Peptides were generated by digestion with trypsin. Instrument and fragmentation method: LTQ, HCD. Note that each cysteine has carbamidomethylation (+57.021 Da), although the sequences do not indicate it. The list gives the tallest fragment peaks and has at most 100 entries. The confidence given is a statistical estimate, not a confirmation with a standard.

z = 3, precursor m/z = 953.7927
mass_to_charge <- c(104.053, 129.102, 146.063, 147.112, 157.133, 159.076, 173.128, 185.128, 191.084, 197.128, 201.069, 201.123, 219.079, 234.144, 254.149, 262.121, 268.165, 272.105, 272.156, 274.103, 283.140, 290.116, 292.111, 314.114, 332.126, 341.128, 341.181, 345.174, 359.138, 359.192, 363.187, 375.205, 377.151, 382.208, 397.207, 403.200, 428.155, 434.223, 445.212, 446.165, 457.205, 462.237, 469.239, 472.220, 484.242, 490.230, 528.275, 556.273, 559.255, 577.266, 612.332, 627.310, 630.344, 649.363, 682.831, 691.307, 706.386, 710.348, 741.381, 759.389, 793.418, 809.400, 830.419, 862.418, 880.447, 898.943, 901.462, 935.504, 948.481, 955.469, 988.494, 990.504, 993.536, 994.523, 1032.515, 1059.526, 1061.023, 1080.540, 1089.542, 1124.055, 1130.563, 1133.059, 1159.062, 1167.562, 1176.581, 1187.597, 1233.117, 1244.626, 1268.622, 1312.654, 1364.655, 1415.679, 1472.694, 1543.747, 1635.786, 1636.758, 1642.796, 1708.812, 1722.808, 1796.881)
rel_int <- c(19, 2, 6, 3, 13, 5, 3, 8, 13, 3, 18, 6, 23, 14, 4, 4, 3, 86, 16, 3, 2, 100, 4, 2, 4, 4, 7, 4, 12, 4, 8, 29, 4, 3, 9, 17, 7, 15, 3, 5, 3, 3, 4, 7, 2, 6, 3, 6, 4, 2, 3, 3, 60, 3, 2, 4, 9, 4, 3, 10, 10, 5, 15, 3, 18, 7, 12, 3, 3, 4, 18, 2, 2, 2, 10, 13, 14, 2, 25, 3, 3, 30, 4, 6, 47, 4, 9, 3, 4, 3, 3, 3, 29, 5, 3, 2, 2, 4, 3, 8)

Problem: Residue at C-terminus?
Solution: Residue: lysine (K).

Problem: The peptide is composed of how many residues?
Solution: Number of residues: 34.

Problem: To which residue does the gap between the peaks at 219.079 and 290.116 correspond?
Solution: The difference is 71.037, which corresponds to alanine (A), residue mass 71.037.

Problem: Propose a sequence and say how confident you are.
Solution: MSALSSGGPAVAMVAGGGGGGGAASAAEPVAESK (confident, 99%)

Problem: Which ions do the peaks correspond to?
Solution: 104.053 -> immonium M, 129.102 -> y1-H2O+, 147.112 -> y1+, 157.133 -> internal AL-CO, 159.076 -> internal SA, 173.128 -> internal LS-CO, 185.128 -> internal AL, 191.084 -> a2+, 197.128 -> internal PV, 201.069 -> b2-H2O+, 201.123 -> internal LS, 219.079 -> b2+, 234.144 -> y2+, 262.121 -> a3+, 268.165 -> internal PAV, 272.105 -> b3-H2O+, 283.140 -> internal GGPA, 290.116 -> b3+, 345.174 -> y3-H2O+, 359.192 -> internal SALS, 363.187 -> y3+, 375.205 -> a4+, 397.207 -> internal AEPV, 403.200 -> b4+, 434.223 -> y4+, 462.237 -> a5+, 472.220 -> b5-H2O+, 484.242 -> internal PVAES, 490.230 -> b5+, 559.255 -> b6-H2O+, 577.266 -> b6+, 612.332 -> y6-H2O+, 630.344 -> y6+, 691.307 -> b8+, 741.381 -> y7-H2O+, 759.389 -> y7+, 830.419 -> y8+, 901.462 -> y9+, 988.494 -> y10+, 1059.526 -> y11+, 1130.563 -> y12+, 1133.059 -> y28-H2O++, 1187.597 -> y13+, 1312.654 -> b15-H2O+, 1364.655 -> y33++, 1415.679 -> y17+, 1472.694 -> y18+